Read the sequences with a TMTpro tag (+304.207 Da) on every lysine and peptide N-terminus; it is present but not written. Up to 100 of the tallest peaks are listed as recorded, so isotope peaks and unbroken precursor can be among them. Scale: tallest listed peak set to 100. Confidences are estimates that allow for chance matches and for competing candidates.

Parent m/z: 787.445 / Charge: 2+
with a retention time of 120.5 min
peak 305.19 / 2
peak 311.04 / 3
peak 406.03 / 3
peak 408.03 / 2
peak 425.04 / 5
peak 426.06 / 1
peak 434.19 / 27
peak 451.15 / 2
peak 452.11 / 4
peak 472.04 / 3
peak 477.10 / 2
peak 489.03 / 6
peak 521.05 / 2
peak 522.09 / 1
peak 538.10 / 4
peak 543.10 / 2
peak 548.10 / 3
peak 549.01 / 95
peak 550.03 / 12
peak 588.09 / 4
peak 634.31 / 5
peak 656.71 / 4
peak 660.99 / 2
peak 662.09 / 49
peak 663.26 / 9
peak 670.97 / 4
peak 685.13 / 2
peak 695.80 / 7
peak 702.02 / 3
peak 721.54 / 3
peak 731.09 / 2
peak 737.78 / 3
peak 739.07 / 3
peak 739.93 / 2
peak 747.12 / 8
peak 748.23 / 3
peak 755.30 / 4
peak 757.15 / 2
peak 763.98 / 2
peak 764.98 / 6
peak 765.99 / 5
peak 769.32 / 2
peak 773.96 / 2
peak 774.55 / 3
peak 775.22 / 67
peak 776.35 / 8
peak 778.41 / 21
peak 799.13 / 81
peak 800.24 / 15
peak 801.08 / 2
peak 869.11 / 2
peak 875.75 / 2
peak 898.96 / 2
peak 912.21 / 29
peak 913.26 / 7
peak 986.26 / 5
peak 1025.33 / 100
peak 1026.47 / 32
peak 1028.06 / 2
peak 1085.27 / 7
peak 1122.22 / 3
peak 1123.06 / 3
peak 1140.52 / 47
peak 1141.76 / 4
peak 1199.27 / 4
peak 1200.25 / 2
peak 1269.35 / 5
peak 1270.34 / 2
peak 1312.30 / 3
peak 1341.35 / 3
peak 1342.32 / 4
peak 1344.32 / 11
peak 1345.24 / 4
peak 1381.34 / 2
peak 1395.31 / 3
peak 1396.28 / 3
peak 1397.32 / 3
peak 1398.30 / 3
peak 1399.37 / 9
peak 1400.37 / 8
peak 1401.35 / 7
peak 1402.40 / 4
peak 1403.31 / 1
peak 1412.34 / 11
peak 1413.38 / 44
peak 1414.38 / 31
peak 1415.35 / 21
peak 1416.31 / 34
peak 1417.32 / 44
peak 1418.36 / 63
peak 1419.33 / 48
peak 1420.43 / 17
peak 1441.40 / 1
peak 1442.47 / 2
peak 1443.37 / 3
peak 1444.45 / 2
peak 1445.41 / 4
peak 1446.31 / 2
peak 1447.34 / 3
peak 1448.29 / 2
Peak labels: 489.03 y4, 588.09 y5, 702.02 y6, 799.13 y7, 912.21 y8, 1025.33 y9, 1140.52 y10, 434.19 b1, 549.01 b2, 662.09 b3, 775.22 b4, 986.26 b6, 1085.27 b7, 1199.27 b8, 1399.37 b10, 472.04 y4-17, 685.13 y6-17, 757.15 b4-18, 406.03 a1, 521.05 a2, 747.12 a4, 778.41 parent-18^2, 550.03 b2 isotope, 663.26 b3 isotope, 776.35 b4 isotope, 800.24 y7 isotope, 913.26 y8 isotope, 1026.47 y9 isotope, 1200.25 b8 isotope, 1400.37 b10 isotope
Candidate peptides:
1) EDIIPNVNISR (prob. 0.99)
Mods: only the fixed ones | Theoretical neutral mass: 1572.8796 Da | Explained intensity: 57% | Bond coverage: 9 of 10 | Neutral mass: 1572.875 Da | Order taken from the database: I9-S10

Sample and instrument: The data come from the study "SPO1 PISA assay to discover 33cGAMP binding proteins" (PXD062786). Sample from Bacillus phage SPO1. Conditions of this sample: material: phage-infected cell lysate; extract: soluble protein after heat treatment (PISA); multiplexed conditions: buffer control, 3′3′-cGAMP 200 µM, 3′3′-cGG 200 µM; heat gradient 48–58 °C. Proteolytic enzyme: trypsin. Data were collected with CID fragmentation on Orbitrap Eclipse. Fragment m/z values are accurate only to about 0.5.